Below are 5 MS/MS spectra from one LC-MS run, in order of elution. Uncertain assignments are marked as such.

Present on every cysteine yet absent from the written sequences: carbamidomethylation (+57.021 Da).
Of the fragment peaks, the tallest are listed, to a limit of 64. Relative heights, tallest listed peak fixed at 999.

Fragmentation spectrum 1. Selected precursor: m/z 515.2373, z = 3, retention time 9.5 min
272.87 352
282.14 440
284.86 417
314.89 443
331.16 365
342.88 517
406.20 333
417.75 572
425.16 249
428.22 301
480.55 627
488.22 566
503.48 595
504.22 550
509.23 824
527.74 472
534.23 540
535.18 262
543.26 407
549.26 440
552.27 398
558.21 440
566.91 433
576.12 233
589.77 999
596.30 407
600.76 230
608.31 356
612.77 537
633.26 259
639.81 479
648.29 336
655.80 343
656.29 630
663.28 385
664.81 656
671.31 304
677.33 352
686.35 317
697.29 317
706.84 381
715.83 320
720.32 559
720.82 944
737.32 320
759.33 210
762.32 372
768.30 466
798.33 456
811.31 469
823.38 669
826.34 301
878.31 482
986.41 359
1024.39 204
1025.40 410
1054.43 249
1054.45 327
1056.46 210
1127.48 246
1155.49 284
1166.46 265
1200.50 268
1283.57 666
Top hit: no peptide assigned

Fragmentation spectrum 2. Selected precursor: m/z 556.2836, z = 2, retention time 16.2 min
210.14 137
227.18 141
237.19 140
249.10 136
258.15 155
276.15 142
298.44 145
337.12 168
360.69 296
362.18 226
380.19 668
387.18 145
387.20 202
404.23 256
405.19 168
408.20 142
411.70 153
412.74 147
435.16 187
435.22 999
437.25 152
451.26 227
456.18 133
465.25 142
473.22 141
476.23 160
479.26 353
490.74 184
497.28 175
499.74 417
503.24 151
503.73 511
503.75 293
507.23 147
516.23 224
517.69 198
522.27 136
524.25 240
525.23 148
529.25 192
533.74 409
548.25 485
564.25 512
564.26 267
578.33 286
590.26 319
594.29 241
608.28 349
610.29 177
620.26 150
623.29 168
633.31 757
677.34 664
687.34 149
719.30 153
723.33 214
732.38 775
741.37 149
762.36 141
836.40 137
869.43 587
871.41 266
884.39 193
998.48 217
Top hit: LEHVVEEEK (prob. 0.99)
Modified residues: none | Share of listed intensity explained: 38% | Source protein: Replication factor C subunit 5 (RFC5, P40937) | Position in protein: 186-194
Annotation:
  276.15 y2
  405.19 y3
  633.31 y5
  732.38 y6
  869.43 y7
  435.22 y7++
  998.48 y8
  499.74 y8++
  380.19 b3
  479.26 b4
  578.33 b5
  836.40 b7
  258.15 y2-H2O
  387.18 y3-H2O
  516.23 y4-H2O
  490.74 y8-H2O++
  362.18 b3-H2O

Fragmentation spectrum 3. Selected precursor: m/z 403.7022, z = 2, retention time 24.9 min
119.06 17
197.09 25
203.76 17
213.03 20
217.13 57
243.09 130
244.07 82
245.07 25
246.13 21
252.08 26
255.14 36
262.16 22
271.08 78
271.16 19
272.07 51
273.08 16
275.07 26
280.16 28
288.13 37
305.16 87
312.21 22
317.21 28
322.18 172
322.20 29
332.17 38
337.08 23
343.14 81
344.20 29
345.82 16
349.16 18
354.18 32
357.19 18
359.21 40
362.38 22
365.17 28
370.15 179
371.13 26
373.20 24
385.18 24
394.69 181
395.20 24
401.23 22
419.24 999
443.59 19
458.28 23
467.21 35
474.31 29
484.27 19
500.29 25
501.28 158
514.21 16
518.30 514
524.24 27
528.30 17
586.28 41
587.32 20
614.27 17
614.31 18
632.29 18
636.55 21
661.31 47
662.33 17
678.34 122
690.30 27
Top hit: no reliable match

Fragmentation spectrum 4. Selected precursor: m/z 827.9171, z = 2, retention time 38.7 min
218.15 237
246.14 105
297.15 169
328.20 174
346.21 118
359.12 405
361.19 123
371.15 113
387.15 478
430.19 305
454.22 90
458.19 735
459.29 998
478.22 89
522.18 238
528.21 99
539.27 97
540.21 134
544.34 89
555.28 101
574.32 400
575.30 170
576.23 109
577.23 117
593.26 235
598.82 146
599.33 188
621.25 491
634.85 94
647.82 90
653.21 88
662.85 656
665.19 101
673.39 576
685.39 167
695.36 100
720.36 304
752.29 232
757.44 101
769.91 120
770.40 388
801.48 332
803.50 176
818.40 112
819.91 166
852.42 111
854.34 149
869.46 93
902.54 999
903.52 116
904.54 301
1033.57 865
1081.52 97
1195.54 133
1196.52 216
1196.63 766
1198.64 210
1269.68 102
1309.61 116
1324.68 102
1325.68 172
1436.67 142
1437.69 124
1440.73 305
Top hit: unknown
Several fragments fit a peptide of similar m/z: DVDGAYMTKVDLQAK [z=2] - y2 218.15, y3 346.21, b4 387.15, b5 458.19, y4 459.29, y5 574.32, b6 621.25, y6 673.39, b7 752.29, y7 801.48, y8 902.54, y9 1033.57, b11 1195.54, y10 1196.63, b13 1436.67

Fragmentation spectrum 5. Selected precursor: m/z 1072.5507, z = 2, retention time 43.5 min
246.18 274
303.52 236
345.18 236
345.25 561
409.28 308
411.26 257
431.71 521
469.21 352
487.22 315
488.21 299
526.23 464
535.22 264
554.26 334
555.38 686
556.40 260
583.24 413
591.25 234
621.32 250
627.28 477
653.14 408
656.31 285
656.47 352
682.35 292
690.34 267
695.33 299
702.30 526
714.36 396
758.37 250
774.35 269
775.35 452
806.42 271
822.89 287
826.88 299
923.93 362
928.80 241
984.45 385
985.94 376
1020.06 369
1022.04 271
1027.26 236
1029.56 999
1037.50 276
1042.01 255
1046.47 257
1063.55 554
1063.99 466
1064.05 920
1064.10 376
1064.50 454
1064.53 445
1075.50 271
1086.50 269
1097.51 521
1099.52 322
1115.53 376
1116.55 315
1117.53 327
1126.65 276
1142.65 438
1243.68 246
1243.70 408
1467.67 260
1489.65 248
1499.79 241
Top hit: GTEGAAGTGAQTLPM[+15.9949]ETPLVVK (prob. 0.90)
Modified residues: oxidation on M15 | Share of listed intensity explained: 37% | Source protein: Serpin A12 (SERPINA12, Q8IW75) | Position in protein: 364-385
Annotation:
  345.25 y3
  555.38 y5
  1029.56 y9
  1142.65 y10
  1243.70 y11
  1499.79 y14
  487.22 b6
  702.30 b9
  1115.53 b13
  469.21 b6-H2O
  526.23 b7-H2O
  627.28 b8-H2O
  984.45 b12-H2O
  1097.51 b13-H2O
  1063.55 precursor-H2O++
  1064.05 precursor-NH3++
  411.26 internal TPLV

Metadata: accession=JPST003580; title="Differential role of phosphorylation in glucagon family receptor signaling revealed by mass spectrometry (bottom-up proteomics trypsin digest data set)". Sampled organism(s): Homo sapiens. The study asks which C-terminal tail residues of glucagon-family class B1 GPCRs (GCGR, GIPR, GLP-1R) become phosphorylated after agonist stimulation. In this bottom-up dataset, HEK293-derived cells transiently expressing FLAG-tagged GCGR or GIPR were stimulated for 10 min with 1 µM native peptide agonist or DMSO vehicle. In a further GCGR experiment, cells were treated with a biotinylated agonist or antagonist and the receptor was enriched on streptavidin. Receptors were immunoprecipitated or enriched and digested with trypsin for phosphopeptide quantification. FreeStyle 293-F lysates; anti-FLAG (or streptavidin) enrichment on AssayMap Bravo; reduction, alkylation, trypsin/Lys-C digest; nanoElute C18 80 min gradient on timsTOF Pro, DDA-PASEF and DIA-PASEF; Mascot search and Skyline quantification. Recorded for this sample: strain: FreeStyle 293-F; material: cells; treatment: glucagon (1-29); dose: 1 µM; time: 10 min. Digested with trypsin.